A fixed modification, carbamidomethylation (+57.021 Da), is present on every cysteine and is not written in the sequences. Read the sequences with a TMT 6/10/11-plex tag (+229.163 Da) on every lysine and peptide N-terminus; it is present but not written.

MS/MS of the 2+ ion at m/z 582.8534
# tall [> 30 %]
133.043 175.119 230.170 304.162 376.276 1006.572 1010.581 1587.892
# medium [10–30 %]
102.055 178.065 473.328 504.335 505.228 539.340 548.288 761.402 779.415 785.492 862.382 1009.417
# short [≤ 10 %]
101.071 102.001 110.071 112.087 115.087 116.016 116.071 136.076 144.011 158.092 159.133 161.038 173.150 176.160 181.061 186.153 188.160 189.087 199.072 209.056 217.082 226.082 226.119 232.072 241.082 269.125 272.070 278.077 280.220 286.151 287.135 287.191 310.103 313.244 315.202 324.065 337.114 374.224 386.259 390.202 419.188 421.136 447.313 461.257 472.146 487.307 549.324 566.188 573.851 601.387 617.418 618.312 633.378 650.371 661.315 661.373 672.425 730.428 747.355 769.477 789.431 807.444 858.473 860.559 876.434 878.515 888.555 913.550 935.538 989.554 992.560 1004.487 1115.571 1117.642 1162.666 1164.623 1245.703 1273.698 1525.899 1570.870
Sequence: GSSSIQK
Posterior probability: 90%
Formula: C44[13C]8H91N11[15N]2O16
Theoretical neutral mass: 1163.6916 Da
Precursor error: +0.6 ppm
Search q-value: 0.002
From protein: Beta/gamma crystallin domain-containing protein 2 (CRYBG2, Q8N1P7)
Species: Homo sapiens
Neutral mass: 1163.692 Da
Peak assignments: y1 (376.276); y2 (504.335); y3 (617.418); y6 (878.515); b1 (287.191); b2 (374.224); b3 (461.257); b4 (548.288); b5 (661.373); b6 (789.431); y2-NH3 (487.307); a5 (633.378); precursor-H2O^2 (573.851); Q immonium (101.071); cleaved tag (230.170)

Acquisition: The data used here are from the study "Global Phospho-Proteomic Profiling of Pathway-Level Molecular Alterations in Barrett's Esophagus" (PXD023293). The sample under study is from Homo sapiens. Sample conditions: material: esophageal biopsy; multiplexed: Barrett's esophagus, paired adjacent normal and non-Barrett's control biopsies. Protease used: trypsin. The mass spectrometer was Q Exactive HF-X. Multiply charged fragments may be listed at their singly charged m/z, since the data were charge-deconvoluted.